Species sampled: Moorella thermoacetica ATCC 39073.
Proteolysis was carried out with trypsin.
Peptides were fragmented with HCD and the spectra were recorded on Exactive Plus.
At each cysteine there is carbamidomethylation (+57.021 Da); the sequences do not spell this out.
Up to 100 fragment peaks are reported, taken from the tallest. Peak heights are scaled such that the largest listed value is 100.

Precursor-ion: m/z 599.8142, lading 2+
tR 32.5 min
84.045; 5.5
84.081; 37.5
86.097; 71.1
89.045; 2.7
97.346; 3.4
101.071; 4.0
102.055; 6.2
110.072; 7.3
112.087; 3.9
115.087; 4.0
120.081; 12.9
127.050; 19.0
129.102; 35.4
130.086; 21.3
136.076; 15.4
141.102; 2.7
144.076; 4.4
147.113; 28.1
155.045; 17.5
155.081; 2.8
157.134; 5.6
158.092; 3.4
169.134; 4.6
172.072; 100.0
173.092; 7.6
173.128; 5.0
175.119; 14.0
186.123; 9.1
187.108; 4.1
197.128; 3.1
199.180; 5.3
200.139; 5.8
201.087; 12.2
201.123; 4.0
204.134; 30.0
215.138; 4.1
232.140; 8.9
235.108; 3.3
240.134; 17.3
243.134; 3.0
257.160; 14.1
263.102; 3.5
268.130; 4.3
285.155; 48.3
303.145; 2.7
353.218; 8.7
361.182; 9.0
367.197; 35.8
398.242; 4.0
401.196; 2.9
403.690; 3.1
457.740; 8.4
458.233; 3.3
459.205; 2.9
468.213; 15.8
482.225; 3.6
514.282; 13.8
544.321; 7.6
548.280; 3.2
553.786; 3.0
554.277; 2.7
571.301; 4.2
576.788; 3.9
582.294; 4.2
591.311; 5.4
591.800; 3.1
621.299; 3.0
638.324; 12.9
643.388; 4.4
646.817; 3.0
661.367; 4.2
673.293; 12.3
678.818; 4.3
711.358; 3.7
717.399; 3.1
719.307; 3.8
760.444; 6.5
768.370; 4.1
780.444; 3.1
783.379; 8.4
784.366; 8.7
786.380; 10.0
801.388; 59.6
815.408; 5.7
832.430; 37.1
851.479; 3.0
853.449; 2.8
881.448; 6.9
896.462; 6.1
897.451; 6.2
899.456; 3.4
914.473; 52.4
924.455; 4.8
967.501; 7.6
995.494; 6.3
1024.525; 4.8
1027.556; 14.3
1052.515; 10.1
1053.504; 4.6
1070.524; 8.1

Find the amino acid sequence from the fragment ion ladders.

The precursor has m/z 599.8142 and charge 2+, which gives a neutral mass of 1197.614 Da.

y series, read from the C-terminus, beginning at water plus a proton (19.018):
y1 147.113: +128.095 = K
y2 204.134: +57.021 = G
y3 367.197: +163.063 = Y
y4 482.225: +115.028 = D
y5 638.324: +156.099 = R
y6 801.388: +163.064 = Y
y7 914.473: +113.085 = L/I
y8 1027.556: +113.083 = L/I
The whole peptide (MH+) lies 171.07 above the last y ion, matching possibly G + N

The b series goes from the N-terminus, and its starting value is a proton (1.007):
b2 172.072: +171.065 = possibly G + N
b3 285.155: +113.083 = L/I
b4 398.242: +113.087 = L/I
b6 717.399: +319.157 = possibly R + Y
b7 832.430: +115.031 = D
b8 995.494: +163.064 = Y
b9 1052.515: +57.021 = G
Step from the last b ion to MH+ less water: 128.10 = K

That gives [171.065 Da]LLYRDYGK; these steps do not settle the rest. L stands for leucine or isoleucine, which have the same mass.

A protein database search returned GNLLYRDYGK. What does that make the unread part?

171.065 Da is GN, whose residues add up to 171.064.
The whole peptide comes to 1197.614 Da, against 1197.614 measured.

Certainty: high
Fragment ions:
| m/z | ion |
|---|---|
| 84.08 | imm K-NH3 |
| 86.10 | imm L/I |
| 112.09 | imm R-NH3 |
| 129.10 | y1-H2O |
| 130.09 | y1-NH3 |
| 136.08 | imm Y |
| 144.08 | a2 |
| 147.11 | y1 |
| 155.05 | b2-NH3 |
| 172.07 | b2 |
| 186.12 | y2-H2O |
| 187.11 | y2-NH3 |
| 204.13 | y2 |
| 257.16 | a3 |
| 268.13 | b3-NH3 |
| 285.16 | b3 |
| 367.20 | y3 |
| 398.24 | b4 |
| 401.20 | y6++ |
| 457.74 | y7++ |
| 482.23 | y4 |
| 514.28 | y8++ |
| 548.28 | LYRD internal |
| 571.30 | y9++ |
| 621.30 | y5-NH3 |
| 638.32 | y5 |
| 717.40 | b6 |
| 783.38 | y6-H2O |
| 784.37 | y6-NH3 |
| 801.39 | y6 |
| 815.41 | b7-NH3 |
| 832.43 | b7 |
| 896.46 | y7-H2O |
| 897.45 | y7-NH3 |
| 914.47 | y7 |
| 967.50 | a8 |
| 995.49 | b8 |
| 1024.53 | a9 |
| 1027.56 | y8 |
| 1052.52 | b9 |
Probably mixed in: AELEGEM(+15.99)GDAHVGLQAR/3 at m/z 600.28, with y1 175.12, b2 201.09, y5 544.32, y6 643.39, y7 780.44, y8 851.48